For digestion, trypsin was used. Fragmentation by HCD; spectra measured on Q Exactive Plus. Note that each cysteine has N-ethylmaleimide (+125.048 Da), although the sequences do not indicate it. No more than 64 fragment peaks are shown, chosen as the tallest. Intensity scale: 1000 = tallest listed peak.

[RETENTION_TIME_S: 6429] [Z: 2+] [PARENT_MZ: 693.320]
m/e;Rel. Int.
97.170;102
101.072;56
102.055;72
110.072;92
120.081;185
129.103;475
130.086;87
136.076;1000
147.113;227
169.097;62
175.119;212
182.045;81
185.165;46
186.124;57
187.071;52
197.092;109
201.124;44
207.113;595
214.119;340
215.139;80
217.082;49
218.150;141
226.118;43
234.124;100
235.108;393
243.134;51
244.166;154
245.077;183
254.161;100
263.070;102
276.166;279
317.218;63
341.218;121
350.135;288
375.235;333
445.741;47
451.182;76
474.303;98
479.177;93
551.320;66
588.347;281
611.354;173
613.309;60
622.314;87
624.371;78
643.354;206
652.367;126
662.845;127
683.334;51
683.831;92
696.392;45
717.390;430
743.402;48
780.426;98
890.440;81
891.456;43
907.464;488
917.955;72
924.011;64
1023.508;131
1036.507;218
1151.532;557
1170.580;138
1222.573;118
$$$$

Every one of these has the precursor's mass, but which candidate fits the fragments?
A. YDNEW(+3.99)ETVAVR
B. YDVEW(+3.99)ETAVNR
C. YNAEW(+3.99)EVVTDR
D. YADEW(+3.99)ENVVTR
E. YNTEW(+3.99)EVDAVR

Candidate D.

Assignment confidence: good, 90%
Assignments:
y1	175.119
y2	276.166
y3	375.235
y4	474.303
y5	588.347
y6	717.390
y7	907.464
y8	1036.507
y9	1151.532
y10	1222.573
b2	235.108
b3	350.135
b4	479.177
y7-NH3	890.440
a2	207.113
a4	451.182
int NV-CO	186.124
int AD	187.071
int VT	201.124
int NV	214.119
int DE-CO	217.082
int DE	245.077
imm. E	102.055
imm. Y	136.076